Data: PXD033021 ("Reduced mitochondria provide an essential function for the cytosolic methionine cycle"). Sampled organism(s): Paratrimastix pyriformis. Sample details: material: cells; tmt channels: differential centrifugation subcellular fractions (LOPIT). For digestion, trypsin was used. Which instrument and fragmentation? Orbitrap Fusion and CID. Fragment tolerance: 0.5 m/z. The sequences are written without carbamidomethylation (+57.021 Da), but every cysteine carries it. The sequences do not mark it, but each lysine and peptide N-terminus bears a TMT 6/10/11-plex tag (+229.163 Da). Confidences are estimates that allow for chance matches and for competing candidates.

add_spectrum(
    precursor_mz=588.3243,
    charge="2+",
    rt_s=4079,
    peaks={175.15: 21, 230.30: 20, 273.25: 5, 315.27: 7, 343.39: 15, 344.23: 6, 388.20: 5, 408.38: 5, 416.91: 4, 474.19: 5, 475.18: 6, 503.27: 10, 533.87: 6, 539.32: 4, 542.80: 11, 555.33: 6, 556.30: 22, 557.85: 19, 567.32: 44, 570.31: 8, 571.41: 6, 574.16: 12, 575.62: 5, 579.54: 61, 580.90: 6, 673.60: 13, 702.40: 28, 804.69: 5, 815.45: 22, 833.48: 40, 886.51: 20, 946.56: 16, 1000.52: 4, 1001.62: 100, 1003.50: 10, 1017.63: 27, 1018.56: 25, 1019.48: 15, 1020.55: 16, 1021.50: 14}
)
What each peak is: 175.15: y1, 273.25: y2-NH3, 315.27: a1, 343.39: b1, 474.19: y4, 475.18: a2, 503.27: b2, 556.30: b3-H2O, 574.16: b3, 579.54: p-H2O++, 673.60: y6, 702.40: b4, 815.45: b5, 833.48: y7, 886.51: b6, 1001.62: b7
Best match: LCAQLADR
Estimated confidence: very high, 99%
Elemental formula: C46[13C]4H87N14[15N]O15S | Error: +0.8 ppm | Share of listed intensity explained: 57% | Backbone bonds with an ion: 7 of 7 | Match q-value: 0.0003 | Protein: Nuclear pore complex protein (PAPYR_4394, A0ABQ8UPK1) | Protein's organism: Paratrimastix pyriformis | Neutral mass: 1174.634 Da